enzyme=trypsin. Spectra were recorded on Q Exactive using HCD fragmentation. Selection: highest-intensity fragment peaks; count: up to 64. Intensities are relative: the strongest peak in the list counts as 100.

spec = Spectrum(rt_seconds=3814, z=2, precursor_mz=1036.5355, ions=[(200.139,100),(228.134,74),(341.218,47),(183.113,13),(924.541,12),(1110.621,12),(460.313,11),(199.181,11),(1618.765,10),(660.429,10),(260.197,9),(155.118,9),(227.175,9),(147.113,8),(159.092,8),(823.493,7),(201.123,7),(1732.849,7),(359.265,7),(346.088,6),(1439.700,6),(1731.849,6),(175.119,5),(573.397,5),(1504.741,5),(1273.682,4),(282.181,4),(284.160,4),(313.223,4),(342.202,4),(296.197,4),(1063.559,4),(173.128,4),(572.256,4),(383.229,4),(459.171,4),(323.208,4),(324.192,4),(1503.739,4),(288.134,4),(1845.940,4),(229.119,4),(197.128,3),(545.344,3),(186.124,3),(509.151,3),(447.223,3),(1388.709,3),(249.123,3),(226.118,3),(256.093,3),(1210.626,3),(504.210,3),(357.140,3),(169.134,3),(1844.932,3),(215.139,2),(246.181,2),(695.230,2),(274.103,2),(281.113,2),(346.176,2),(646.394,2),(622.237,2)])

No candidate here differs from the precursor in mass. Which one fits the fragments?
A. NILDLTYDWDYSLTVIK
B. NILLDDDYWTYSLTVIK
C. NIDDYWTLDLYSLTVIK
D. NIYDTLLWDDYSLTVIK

Option B. Ion matches (b and y): 12 for A, 17 for B, 9 for C and 9 for D.

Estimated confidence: 99%
Peak assignments: 147.11 is y1; 159.09 is imm(W); 173.13 is internal-SL-CO; 183.11 is internal-SL-H2O; 197.13 is internal-LT-H2O; 199.18 is internal-IL-CO; 200.14 is a2; 201.12 is internal-SL; 215.14 is internal-LT; 227.18 is internal-IL; 228.13 is b2; 229.12 is internal-LD; 260.20 is y2; 288.13 is internal-WT; 313.22 is a3; 323.21 is b3-H2O; 324.19 is b3-NH3; 341.22 is b3; 342.20 is internal-LLD; 346.09 is internal-DDD; 359.27 is y3; 459.17 is internal-LDDD; 460.31 is y4; 509.15 is internal-DDDY; 573.40 is y5; 660.43 is y6; 823.49 is y7; 924.54 is y8; 1110.62 is y9; 1273.68 is y10; 1388.71 is y11; 1503.74 is y12; 1504.74 is y12 M+1; 1618.77 is y13; 1731.85 is y14; 1732.85 is y14 M+1; 1844.93 is y15; 1845.94 is y15 M+1